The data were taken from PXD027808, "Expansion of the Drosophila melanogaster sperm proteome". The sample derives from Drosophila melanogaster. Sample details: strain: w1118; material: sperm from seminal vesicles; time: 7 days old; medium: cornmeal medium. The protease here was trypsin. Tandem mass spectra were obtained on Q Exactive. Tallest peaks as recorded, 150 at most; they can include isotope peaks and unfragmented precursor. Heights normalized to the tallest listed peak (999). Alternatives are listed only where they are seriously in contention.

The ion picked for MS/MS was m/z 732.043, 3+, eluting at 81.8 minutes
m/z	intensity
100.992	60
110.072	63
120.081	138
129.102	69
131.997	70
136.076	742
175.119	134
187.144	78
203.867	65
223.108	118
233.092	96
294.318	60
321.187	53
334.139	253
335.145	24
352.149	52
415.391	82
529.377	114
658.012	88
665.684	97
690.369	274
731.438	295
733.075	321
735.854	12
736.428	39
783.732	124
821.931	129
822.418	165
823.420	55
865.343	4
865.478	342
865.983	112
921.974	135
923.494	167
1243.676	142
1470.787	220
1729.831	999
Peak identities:
175.119: y1 +R
529.377: y4 +IIK
1243.676: y10
1470.787: y12 +NL
821.931: y14++ +GD
921.974: y16++ +LS
352.149: b3 +YST
233.092: b2-H2O
334.139: b3-H2O
223.108: a2
110.072: immonium H
120.081: immonium F
136.076: immonium Y
335.145: b3-H2O isotope
Putative peptide: YSTLSGDNLFDHLSDIIKR
How sure: good, 90%
PTMs: none
Monoisotopic mass: 2193.1066 Da
Cleavages seen: 6 of 18
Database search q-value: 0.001
From protein: GH13165p (Rsph4a, Q9W1D3)
Protein's organism: Drosophila melanogaster
Neutral mass: 2193.107 Da
Order not shown by the fragments: Y1-T3, L4-S5, G6-D7, N8-L9, F10-D15, I16-K18